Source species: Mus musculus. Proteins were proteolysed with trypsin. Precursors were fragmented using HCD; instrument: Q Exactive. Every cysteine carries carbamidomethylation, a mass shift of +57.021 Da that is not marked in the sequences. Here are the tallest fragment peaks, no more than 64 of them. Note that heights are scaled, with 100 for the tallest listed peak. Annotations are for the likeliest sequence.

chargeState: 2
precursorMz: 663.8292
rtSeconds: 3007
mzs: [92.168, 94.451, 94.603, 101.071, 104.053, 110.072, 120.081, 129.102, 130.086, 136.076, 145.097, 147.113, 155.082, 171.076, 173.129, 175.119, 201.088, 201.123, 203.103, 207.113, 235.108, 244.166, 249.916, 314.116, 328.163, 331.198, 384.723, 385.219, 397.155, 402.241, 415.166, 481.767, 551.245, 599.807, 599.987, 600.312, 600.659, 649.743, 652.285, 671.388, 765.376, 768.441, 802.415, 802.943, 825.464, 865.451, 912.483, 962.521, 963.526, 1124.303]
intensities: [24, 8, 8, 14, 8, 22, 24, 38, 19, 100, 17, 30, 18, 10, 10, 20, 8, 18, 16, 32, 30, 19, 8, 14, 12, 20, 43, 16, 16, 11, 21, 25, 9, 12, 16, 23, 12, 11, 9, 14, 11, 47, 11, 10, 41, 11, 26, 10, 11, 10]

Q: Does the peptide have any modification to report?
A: Yes, cyclisation to pyroglutamate on the N-terminus.

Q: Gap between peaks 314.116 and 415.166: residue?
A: They sit 101.050 apart, and that matches threonine (T) (residue mass 101.048).

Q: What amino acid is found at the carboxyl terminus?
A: Arginine, R.

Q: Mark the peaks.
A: 101.07 = Q immonium, 104.05 = M immonium, 175.12 = y1, 314.12 = b3, 384.72 = y8++, 385.22 = y4-NH3, 397.16 = b4-H2O, 402.24 = y4, 415.17 = b4, 599.81 = y13-NH3++, 671.39 = y7, 768.44 = y8, 825.46 = y9, 912.48 = y10

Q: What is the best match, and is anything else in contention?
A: [Gln->pyro-Glu]-QMATSGPPTAGGLR
Match confidence: 0.99
Lower-ranked matches: none